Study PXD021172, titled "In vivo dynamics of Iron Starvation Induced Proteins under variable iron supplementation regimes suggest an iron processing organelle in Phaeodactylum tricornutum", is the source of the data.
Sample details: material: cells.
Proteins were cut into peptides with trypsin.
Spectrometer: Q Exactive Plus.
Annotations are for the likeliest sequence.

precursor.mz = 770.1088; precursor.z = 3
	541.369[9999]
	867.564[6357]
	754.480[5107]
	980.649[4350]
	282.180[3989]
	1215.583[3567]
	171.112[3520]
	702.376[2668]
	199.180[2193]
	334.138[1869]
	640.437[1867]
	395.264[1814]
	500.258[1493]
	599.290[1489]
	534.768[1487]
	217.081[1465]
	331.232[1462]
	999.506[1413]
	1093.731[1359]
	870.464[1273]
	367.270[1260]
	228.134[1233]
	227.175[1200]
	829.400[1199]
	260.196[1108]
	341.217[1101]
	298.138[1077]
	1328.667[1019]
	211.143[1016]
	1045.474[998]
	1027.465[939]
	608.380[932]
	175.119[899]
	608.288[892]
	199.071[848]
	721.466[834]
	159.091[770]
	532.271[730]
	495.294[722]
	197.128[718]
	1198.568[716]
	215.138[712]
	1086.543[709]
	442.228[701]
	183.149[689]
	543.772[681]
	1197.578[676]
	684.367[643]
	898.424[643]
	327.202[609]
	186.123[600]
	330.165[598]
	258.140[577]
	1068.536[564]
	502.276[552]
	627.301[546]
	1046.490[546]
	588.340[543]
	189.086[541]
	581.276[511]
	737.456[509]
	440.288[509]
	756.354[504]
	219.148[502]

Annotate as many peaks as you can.
y2 = 260.196; y3 = 331.232; y5 = 541.369; y6 = 640.437; y7 = 754.480; y8 = 867.564; y9 = 980.649; y10 = 1093.731; b2 = 171.112; b7 = 702.376; b9 = 870.464; b10 = 999.506; b10++ = 500.258; b11 = 1086.543; b11++ = 543.772; b12 = 1215.583; b12++ = 608.288; b13 = 1328.667; y7-NH3 = 737.456; b5-H2O = 442.228; b7-H2O = 684.367; b11-H2O = 1068.536; b11-H2O++ = 534.768; b12-H2O = 1197.578; b12-H2O++ = 599.290; internal PL-CO = 183.149; internal ST = 189.086; internal VP = 197.128; internal ES-H2O = 199.071; internal II-CO = 199.180; internal PL = 211.143; internal ES = 217.081; internal II = 227.175; internal IN = 228.134; internal PLA = 282.180; internal PAE = 298.138; internal INV = 327.202; internal SEI = 330.165; internal IIN = 341.217; internal PLAI = 395.264; internal IINV = 440.288; internal PAESEI = 627.301

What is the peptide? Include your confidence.
AVSTTKNPAESEIIINVPLAIK (prob. 99%)

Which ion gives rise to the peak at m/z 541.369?
You are looking at y5 at m/z 541.369, which corresponds to the last 5 residues (PLAIK), charge 1+.

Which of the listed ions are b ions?
b2, b7, b9, b10, b11, b12 and b13.